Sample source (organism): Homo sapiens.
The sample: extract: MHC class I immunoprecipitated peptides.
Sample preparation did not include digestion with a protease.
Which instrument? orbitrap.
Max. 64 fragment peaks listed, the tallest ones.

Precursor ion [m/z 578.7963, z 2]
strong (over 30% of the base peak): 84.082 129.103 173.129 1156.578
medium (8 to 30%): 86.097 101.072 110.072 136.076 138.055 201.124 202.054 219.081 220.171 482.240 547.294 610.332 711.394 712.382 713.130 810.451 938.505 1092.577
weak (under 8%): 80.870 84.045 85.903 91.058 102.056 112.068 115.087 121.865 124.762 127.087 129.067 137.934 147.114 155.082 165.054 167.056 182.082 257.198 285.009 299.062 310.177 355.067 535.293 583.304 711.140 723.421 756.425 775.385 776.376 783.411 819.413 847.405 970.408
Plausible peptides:
- AM(+15.99)QSLKSRGY, near certain
Monoisotopic mass: 1155.5706 Da; Precursor error: +6.4 ppm; Intensity explained: 38%; Backbone bonds with an ion: 6 of 9; From protein: Small ribosomal subunit protein eS10 (RPS10, P46783); Taxon: Homo sapiens; Neutral mass: 1155.578 Da
Peak annotations: 84.045 is imm. Q-17 | 84.082 is imm. K-17 | 86.097 is imm. L/I | 101.072 is imm. Q | 136.076 is imm. Y | 155.082 is b2-64 | 182.082 is y1 | 219.081 is b2 | 482.240 is y4 | 610.332 is y5 | 723.421 is y6 | 810.451 is y7 | 938.505 is y8 | 1156.578 is p